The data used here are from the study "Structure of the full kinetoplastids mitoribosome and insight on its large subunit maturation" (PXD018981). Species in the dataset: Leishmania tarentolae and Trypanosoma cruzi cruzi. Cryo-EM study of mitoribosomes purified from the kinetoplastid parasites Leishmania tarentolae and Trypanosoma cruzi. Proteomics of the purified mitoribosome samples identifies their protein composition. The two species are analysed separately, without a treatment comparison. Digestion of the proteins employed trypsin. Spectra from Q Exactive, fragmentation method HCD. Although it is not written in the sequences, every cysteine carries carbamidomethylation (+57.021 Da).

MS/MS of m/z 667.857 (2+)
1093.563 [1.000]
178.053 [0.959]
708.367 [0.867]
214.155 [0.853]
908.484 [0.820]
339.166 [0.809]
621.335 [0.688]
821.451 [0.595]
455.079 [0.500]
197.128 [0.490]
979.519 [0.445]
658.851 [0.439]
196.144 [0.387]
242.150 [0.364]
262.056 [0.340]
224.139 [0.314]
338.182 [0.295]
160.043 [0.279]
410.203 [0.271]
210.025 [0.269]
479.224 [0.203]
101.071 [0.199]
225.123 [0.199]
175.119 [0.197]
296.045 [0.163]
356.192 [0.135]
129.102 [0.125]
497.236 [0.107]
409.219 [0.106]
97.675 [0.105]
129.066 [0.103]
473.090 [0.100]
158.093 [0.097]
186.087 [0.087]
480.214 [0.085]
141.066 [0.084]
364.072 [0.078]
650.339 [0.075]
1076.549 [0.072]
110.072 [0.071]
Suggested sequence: QLNASLSPSVYR
Confidence: near certain, 99%
Taxon: Leishmania tarentolae
Precursor neutral mass: 1333.699 Da
Assignments: y10 at 1093.56, y6 at 708.37, a2 at 214.16, y8 at 908.48, b3-NH3 at 339.17, y5 at 621.34, y7 at 821.45, y9 at 979.52, precursor-H2O 2+ at 658.85, b2 at 242.15, b2-H2O at 224.14, y2 at 338.18, b4-NH3 at 410.20, a1 at 101.07, b2-NH3 at 225.12, y1 at 175.12, b3 at 356.19, b5-NH3 at 497.24, b4-H2O at 409.22, y1-NH3 at 158.09, int(NA) at 186.09